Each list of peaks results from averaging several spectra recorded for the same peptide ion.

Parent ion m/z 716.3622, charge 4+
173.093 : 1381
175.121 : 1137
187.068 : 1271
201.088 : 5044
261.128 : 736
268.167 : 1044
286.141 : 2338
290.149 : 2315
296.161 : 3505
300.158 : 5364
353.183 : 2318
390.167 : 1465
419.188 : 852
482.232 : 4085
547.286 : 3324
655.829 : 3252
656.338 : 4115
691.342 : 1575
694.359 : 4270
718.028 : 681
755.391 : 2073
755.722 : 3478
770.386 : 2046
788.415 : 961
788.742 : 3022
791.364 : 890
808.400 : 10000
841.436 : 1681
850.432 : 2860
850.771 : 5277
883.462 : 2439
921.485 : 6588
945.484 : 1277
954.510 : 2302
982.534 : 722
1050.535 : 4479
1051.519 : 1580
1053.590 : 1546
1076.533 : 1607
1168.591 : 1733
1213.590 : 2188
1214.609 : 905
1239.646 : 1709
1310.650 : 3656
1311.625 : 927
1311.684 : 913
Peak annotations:
- y1 +R, 175.121
- y2 +D, 290.149
- y3 +E, 419.188
- y4 +K, 547.286
- y5 +F, 694.359
- y6 +N, 808.400
- y7 +L, 921.485
- y8 +E, 1050.535
- y9 +Y, 1213.590
- y10 +P, 1310.650
- y10++, 655.829
- y11++ +A, 691.342
- y19+++, 755.391
- y20+++ +V, 788.415
- y22+++ +GE, 850.432
- b2 +EA, 201.088
- b9, 883.462
- y6-NH3, 791.364
- b3-H2O, 296.161
- b4-H2O, 353.183
- b5-H2O, 482.232
- b20-NH3++, 1076.533
- a2, 173.093
- int(PY), 261.128
- int(GEV), 286.141
- int(LGE), 300.158
- int(PYE), 390.167
- y10++ 13C, 656.338
- y19+++ 13C, 755.722
- y22+++ 13C, 850.771
- y9 13C, 1214.609
Sequence: EALGEVLNGDRLVDAPYELNFKEDR
Conf.: 99%
Modified residues: none; Matched intensity: 81%; Bond coverage: 16 of 24

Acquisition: The sample under study is from Zea mays. For these spectra the fragmentation method was CID.